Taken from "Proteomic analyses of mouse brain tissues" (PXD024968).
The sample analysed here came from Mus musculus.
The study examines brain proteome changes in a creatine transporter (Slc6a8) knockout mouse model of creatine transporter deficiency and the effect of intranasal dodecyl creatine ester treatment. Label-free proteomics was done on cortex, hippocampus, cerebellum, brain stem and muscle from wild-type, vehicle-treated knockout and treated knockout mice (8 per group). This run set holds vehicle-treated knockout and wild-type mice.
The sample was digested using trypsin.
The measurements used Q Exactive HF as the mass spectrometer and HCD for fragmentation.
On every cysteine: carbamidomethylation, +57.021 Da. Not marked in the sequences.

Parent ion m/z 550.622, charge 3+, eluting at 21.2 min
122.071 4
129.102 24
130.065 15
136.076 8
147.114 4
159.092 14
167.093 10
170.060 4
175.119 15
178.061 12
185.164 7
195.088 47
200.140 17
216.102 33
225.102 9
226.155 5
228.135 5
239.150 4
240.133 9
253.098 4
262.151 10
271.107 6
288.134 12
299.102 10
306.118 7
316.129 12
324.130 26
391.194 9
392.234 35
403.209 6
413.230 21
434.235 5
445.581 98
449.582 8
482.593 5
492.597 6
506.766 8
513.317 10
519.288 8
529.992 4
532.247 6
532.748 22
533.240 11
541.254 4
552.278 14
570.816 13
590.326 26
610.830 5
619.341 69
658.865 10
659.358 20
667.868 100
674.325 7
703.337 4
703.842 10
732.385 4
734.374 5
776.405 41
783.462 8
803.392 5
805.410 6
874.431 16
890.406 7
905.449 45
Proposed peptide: WEPPKNDGGRPIQR
P(correct): 99%
Chemical formula: C72H112N24O21; Bonds covered: 8 of 13; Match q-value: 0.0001; Source protein: Titin (Ttn, A2ASS6); Residues: 15993-16006; Order not shown by the fragments: N6-D7, G8-R10, P11-Q13
Fragment annotation: 159.092 -> Imm-W | 175.119 -> y1 | 288.134 -> a2 | 316.129 -> b2 | 392.234 -> y7++ | 413.230 -> y11+++ | 445.581 -> y12+++ | 506.766 -> y9++ | 513.317 -> y4 | 552.278 -> internal-PPKND | 570.816 -> y10++ | 610.830 -> y11-NH3++ | 619.341 -> y11++ | 658.865 -> y12-H2O++ | 659.358 -> y12-NH3++ | 667.868 -> y12++ | 732.385 -> y13++ | 734.374 -> b6-H2O | 783.462 -> y7